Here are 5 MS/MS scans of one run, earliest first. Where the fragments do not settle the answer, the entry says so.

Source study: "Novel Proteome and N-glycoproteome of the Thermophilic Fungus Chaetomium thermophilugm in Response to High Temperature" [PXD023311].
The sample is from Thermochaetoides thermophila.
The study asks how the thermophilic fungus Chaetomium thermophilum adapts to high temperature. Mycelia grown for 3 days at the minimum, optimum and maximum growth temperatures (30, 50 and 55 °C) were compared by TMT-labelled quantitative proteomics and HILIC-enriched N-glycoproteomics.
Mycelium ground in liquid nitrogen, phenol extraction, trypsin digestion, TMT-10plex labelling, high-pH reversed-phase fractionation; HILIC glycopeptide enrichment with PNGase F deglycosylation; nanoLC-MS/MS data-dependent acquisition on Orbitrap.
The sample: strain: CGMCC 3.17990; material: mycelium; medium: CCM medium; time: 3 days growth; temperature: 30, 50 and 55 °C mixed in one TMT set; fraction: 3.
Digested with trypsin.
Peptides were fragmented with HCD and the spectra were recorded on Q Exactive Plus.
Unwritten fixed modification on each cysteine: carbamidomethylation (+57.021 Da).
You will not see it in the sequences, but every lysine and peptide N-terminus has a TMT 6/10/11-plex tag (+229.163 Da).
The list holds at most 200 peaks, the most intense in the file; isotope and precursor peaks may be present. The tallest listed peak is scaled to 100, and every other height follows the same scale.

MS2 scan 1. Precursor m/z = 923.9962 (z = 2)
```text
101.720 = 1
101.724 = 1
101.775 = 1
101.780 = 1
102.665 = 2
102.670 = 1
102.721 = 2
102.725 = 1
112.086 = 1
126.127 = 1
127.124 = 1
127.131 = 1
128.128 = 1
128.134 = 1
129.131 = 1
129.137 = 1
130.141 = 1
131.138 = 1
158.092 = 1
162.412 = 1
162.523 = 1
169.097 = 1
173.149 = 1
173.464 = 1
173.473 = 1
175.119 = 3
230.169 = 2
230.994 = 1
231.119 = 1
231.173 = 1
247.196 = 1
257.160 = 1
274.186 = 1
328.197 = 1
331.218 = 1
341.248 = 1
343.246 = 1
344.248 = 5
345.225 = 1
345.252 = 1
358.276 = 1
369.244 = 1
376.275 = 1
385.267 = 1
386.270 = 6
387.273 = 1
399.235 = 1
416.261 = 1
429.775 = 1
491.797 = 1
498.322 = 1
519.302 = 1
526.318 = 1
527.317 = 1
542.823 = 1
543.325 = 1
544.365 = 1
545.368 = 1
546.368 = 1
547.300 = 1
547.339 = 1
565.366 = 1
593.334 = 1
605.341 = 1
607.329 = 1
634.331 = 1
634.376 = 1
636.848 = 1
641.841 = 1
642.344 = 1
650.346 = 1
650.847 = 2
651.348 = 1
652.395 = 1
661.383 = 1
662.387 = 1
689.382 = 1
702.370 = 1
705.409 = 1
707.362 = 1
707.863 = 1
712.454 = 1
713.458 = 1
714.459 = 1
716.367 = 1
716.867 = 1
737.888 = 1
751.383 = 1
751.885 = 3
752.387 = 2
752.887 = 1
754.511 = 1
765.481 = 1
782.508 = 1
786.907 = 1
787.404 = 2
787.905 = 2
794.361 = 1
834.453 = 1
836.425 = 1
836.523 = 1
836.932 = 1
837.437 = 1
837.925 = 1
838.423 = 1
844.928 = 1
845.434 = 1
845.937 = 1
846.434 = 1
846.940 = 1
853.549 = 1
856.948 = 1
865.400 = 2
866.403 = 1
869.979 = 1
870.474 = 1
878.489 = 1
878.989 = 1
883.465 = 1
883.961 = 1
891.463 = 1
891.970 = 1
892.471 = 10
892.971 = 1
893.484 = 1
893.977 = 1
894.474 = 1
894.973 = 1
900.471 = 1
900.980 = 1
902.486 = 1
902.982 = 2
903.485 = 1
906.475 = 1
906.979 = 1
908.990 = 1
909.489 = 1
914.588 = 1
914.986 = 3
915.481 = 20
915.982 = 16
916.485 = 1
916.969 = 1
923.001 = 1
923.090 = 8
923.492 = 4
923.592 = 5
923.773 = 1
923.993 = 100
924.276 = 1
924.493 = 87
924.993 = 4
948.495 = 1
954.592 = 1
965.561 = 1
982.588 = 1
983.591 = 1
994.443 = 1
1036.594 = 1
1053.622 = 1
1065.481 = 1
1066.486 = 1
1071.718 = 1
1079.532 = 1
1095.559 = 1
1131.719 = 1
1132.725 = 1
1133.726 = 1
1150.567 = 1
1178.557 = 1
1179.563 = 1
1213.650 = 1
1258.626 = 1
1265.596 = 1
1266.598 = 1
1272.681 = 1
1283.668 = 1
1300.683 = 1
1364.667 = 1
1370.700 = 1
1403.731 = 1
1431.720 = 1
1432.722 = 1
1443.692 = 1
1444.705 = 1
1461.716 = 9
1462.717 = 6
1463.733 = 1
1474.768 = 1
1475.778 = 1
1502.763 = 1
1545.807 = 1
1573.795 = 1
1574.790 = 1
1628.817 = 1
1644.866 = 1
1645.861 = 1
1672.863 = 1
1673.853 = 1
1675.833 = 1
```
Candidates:
#1 RPVSIAEACSMAAVR: 0.99
Elemental formula: C74[13C]4H136N23[15N]O23S2 | Calculated monoisotopic mass: 1845.9756 Da | Intensity explained: 80% | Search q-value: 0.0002 | Species: Chaetomium thermophilum
Fragment matches: 112.086 = immonium R-NH3; 126.127 = reporter ion; 127.124 = reporter ion; 127.131 = reporter ion; 128.128 = reporter ion; 128.134 = reporter ion; 129.131 = reporter ion; 129.137 = reporter ion; 130.141 = reporter ion; 131.138 = reporter ion; 158.092 = y1-NH3; 175.119 = y1; 230.169 = tag ion; 231.173 = tag ion iso1; 257.160 = y2-NH3; 274.186 = y2; 328.197 = y3-NH3; 345.225 = y3; 358.276 = a1; 386.270 = b1; 387.273 = b1 iso1; 399.235 = y4-NH3; 416.261 = y4; 491.797 = b7++; 547.300 = y5; 565.366 = b3-NH3; 607.329 = b9++; 634.331 = y6; 641.841 = b10-H2O++; 642.344 = b10-H2O++ iso1; 650.847 = b10++; 651.348 = b10++ iso1; 652.395 = b4-NH3; 707.362 = b11-H2O++; 707.863 = b11-H2O++ iso1; 716.367 = b11++; 716.867 = b11++ iso1; 751.885 = b12++; 752.387 = b12++ iso1; 752.887 = b12++ iso2; 754.511 = a5; 765.481 = b5-NH3; 782.508 = b5; 787.404 = b13++; 787.905 = b13++ iso1; 794.361 = y7; 836.523 = b6-NH3; 836.932 = b14++; 837.437 = b14++ iso1; 853.549 = b6; 865.400 = y8; 866.403 = y8 iso1; 914.986 = parent-H2O++; 915.481 = parent-NH3++; 915.982 = parent-NH3++ iso1; 916.485 = parent-NH3++ iso2; 923.993 = parent++; 924.493 = parent++ iso1; 924.993 = parent++ iso2; 954.592 = a7; 965.561 = b7-NH3; 982.588 = b7; 983.591 = b7 iso1; 994.443 = y9; 1036.594 = b8-NH3; 1053.622 = b8; 1065.481 = y10; 1066.486 = y10 iso1; 1178.557 = y11; 1179.563 = y11 iso1; 1213.650 = b9; 1265.596 = y12; 1266.598 = y12 iso1; 1283.668 = b10-NH3; 1300.683 = b10; 1364.667 = y13; 1403.731 = a11; 1431.720 = b11; 1432.722 = b11 iso1; 1443.692 = y14-H2O; 1444.705 = y14-H2O iso1; 1461.716 = y14; 1462.717 = y14 iso1; 1463.733 = y14 iso2; 1474.768 = a12; 1475.778 = a12 iso1; 1502.763 = b12; 1545.807 = a13; 1573.795 = b13; 1574.790 = b13 iso1; 1644.866 = a14; 1645.861 = a14 iso1; 1672.863 = b14; 1673.853 = b14 iso1
Likely co-fragmented peptide: M[Oxidation]NVYFNEASGNK (2+), giving 376.275 = y1; 547.339 = y3; 705.409 = y5; 834.453 = y6; 948.495 = y7; 1095.559 = y8; 1258.626 = y9

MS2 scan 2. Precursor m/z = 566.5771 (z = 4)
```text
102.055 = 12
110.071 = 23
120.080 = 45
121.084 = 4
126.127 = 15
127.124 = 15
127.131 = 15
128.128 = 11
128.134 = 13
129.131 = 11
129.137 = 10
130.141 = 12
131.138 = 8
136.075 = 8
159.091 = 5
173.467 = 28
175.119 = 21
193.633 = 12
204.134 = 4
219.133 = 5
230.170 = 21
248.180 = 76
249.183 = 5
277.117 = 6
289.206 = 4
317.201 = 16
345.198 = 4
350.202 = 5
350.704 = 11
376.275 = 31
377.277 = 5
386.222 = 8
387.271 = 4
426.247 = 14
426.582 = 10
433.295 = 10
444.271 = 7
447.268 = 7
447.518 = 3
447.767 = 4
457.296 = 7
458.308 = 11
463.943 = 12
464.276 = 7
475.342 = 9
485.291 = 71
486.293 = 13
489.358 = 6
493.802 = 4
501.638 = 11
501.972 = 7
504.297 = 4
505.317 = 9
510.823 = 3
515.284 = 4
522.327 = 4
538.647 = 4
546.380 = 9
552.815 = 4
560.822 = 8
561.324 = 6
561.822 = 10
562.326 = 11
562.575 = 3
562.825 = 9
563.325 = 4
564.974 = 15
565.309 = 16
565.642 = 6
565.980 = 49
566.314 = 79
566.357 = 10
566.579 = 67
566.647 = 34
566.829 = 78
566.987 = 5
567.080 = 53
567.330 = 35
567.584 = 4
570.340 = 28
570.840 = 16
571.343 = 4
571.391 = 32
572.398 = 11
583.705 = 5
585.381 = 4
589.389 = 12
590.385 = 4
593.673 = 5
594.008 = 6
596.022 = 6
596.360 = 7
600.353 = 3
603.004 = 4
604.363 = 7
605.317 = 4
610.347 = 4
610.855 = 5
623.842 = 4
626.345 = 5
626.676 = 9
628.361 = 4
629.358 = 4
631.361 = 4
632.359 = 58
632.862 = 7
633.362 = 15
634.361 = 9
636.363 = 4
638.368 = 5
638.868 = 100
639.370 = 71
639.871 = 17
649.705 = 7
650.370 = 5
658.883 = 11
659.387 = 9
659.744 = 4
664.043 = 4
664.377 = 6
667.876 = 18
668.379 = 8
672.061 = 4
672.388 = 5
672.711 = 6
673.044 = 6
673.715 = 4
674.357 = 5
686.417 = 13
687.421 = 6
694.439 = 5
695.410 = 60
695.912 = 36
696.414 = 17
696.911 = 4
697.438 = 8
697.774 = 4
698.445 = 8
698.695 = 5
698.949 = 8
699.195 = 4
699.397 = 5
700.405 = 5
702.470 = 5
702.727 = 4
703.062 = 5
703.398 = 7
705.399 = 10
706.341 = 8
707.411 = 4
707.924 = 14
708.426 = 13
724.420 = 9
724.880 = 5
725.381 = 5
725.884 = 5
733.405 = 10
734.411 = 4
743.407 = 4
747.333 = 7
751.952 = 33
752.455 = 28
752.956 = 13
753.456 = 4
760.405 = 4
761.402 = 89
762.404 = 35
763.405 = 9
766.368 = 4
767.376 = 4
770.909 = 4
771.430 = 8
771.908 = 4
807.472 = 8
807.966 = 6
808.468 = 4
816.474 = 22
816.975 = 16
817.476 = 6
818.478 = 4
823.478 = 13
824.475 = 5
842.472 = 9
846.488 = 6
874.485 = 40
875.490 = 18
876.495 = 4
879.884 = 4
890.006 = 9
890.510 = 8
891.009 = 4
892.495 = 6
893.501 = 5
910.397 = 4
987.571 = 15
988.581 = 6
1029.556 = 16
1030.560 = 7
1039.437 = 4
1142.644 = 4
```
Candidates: unassigned

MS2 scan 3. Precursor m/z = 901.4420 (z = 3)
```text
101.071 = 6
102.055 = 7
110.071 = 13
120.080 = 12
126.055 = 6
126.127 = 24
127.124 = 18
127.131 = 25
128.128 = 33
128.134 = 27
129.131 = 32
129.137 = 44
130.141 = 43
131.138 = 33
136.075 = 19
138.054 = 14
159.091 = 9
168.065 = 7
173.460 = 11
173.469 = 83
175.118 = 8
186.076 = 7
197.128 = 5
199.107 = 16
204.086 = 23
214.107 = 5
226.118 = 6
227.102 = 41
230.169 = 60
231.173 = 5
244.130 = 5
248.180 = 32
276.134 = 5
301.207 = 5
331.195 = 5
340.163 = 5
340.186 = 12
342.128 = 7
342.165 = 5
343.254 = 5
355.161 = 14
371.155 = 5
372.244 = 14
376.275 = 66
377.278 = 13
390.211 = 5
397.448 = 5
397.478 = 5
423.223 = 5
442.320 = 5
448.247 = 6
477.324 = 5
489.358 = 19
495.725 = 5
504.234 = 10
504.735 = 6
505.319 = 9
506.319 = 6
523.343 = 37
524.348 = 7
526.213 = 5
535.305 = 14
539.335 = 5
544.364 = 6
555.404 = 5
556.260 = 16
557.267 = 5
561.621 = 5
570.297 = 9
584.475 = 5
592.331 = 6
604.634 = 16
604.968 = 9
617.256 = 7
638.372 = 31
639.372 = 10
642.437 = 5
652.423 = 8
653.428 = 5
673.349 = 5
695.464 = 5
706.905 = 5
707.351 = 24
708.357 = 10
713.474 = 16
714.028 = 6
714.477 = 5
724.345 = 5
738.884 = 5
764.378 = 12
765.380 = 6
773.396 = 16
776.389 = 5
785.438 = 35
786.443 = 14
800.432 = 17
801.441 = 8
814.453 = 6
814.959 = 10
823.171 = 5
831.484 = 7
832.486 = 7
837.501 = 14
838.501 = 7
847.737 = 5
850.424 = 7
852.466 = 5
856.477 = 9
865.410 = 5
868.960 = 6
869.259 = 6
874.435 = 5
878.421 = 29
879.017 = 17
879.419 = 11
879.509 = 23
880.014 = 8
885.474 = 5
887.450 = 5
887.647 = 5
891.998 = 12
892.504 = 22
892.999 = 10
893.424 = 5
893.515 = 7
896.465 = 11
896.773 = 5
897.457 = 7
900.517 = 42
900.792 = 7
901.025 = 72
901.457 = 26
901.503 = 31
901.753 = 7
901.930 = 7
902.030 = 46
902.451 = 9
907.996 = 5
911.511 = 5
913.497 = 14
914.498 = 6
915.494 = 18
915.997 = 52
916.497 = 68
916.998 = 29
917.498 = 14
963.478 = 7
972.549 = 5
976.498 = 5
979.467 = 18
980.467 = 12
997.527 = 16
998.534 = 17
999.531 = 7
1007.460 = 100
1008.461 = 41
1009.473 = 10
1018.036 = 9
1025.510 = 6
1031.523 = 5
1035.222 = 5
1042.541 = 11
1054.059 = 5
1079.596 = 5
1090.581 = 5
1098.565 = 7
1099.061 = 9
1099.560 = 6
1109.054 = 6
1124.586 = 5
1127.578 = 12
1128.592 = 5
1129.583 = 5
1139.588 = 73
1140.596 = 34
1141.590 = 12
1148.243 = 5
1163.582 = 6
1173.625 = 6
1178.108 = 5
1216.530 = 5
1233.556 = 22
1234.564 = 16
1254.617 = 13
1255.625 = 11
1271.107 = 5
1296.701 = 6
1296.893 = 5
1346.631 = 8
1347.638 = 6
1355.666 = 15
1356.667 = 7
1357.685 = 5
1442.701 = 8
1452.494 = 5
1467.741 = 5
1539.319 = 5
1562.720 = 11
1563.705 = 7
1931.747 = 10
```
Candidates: unidentified

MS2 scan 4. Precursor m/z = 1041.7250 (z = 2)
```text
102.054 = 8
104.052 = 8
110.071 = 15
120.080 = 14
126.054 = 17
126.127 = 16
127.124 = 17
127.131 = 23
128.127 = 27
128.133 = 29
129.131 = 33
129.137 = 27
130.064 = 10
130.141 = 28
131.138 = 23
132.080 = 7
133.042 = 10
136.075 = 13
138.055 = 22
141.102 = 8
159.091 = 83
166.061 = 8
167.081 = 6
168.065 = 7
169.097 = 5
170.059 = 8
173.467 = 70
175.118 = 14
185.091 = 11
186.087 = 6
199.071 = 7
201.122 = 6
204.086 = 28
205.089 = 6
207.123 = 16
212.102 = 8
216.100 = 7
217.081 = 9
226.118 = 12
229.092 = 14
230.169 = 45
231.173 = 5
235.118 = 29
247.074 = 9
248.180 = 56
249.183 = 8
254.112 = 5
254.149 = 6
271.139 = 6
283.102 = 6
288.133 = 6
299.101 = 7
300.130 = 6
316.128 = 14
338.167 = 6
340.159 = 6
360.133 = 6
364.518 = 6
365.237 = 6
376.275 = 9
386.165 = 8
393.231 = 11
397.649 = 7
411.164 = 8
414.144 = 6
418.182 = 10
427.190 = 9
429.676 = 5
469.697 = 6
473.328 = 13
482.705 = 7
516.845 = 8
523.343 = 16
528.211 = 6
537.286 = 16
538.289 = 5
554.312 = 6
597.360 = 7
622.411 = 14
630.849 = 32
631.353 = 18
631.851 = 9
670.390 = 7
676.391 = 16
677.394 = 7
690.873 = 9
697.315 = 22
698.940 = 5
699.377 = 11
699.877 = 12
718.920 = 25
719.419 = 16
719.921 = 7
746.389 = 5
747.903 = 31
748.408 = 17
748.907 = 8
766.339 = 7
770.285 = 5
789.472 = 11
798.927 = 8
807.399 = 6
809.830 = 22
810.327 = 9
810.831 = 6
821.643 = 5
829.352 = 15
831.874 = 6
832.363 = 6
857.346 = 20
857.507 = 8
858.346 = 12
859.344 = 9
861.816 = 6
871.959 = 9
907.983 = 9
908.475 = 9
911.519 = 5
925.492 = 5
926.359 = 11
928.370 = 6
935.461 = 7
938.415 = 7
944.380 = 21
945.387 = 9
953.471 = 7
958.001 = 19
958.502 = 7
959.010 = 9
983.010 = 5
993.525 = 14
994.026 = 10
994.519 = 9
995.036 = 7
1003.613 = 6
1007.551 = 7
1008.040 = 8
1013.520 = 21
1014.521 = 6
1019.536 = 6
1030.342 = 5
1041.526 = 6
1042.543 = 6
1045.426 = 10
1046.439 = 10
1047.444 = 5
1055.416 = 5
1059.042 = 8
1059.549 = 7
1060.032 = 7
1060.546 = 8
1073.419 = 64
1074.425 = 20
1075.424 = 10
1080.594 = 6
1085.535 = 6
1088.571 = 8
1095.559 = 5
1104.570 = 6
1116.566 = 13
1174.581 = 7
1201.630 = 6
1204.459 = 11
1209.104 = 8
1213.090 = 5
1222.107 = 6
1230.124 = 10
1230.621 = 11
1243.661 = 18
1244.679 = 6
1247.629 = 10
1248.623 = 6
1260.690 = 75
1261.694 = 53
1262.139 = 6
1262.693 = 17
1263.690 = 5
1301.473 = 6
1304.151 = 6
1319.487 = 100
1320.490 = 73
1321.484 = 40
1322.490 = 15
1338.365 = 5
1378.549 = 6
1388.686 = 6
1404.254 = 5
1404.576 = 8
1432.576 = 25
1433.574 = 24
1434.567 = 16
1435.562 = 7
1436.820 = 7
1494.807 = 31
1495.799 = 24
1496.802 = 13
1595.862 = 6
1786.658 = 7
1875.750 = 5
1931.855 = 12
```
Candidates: unassigned

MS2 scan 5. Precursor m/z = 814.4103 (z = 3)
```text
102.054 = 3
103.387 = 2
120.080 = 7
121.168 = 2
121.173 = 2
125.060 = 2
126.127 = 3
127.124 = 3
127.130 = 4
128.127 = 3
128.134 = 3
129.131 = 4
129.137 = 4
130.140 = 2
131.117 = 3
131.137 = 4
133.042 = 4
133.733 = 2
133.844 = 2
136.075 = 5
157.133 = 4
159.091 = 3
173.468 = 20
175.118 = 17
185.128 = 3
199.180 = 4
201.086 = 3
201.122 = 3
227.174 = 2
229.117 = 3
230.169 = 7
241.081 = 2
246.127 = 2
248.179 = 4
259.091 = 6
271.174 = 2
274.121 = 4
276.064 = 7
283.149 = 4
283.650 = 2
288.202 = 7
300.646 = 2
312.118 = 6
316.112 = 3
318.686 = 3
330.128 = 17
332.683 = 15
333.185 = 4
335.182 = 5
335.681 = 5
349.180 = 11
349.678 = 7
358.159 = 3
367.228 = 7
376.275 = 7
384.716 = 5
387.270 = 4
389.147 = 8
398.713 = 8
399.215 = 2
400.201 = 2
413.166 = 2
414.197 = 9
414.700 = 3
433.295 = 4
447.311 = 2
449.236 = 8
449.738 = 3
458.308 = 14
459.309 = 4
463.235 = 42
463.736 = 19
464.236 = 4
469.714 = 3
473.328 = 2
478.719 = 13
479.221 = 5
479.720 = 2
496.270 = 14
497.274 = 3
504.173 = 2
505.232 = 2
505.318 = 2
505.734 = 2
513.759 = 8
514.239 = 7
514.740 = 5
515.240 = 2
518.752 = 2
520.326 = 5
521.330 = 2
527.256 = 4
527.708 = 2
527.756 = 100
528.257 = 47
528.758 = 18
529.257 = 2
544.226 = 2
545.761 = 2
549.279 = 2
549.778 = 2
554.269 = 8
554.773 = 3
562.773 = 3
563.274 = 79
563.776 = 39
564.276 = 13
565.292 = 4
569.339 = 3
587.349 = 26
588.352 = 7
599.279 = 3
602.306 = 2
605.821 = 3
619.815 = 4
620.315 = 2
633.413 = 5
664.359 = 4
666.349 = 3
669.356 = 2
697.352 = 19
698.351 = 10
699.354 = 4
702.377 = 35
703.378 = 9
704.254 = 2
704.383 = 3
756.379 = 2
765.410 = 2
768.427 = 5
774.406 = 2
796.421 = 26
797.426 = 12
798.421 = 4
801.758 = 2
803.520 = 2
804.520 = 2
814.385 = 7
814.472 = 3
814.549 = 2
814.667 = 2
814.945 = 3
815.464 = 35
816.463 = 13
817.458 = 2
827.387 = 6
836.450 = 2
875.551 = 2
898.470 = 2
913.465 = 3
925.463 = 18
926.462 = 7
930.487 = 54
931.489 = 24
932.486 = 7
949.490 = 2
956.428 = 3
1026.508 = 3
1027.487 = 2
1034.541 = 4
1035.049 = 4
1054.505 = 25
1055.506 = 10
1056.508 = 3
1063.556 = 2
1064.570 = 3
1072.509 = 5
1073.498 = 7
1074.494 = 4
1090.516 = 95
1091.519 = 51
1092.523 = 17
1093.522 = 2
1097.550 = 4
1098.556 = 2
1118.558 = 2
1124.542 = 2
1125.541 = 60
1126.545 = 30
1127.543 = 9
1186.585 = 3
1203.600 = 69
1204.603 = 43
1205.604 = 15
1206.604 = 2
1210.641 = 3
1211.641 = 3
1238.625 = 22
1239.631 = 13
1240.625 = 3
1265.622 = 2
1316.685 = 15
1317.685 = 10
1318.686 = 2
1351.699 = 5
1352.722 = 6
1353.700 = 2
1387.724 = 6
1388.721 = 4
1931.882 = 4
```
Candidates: unidentified